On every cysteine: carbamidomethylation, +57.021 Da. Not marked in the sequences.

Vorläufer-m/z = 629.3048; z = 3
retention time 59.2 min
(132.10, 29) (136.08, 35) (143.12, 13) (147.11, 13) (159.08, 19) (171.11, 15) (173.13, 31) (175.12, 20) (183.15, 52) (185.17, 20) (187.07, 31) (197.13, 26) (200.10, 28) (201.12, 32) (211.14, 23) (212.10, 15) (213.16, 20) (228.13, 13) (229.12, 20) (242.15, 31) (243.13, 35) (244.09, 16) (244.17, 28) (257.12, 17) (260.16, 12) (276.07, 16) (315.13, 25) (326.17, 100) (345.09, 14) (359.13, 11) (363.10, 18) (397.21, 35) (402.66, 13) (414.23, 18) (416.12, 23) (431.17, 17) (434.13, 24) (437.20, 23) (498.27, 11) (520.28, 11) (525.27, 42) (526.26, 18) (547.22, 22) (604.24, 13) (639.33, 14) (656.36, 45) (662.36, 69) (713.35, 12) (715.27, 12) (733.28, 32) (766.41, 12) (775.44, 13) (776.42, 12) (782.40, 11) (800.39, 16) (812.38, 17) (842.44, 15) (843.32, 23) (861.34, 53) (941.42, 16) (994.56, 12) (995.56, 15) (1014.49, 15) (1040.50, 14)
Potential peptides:
1) CDSALGEAGLGAQPIDAQI (high)
Modified residues: only the fixed ones
Calculated monoisotopic mass: 1884.8887 Da
Mass error: +2.0 ppm
Explained intensity: 43%
Observed mass: 1884.893 Da
Residues whose order the peaks leave open: C1-D2, A8-G9, L10-Q13, P14-A17
What each peak is: 326.17 (internal PID), 861.34 (b9), 656.36 (y6), 525.27 (internal PIDAQ), 243.13 (y2-NH3), 397.21 (internal PIDA), 733.28 (b7), 242.15 (y2-H2O), 132.10 (y1), 315.13 (internal DAQ), 434.13 (b4), 416.12 (b4-H2O), 547.22 (b5), 363.10 (b3), 257.12 (internal GAQ), 276.07 (b2), 639.33 (y6-NH3), 345.09 (b3-H2O), 228.13 (internal GLG), 604.24 (b6), 260.16 (y2), 715.27 (b7-H2O), 766.41 (y7-H2O)

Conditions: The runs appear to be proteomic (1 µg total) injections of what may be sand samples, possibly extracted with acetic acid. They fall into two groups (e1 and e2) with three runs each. Enzymatic digestion was performed using trypsin. Fragmentation was carried out by HCD.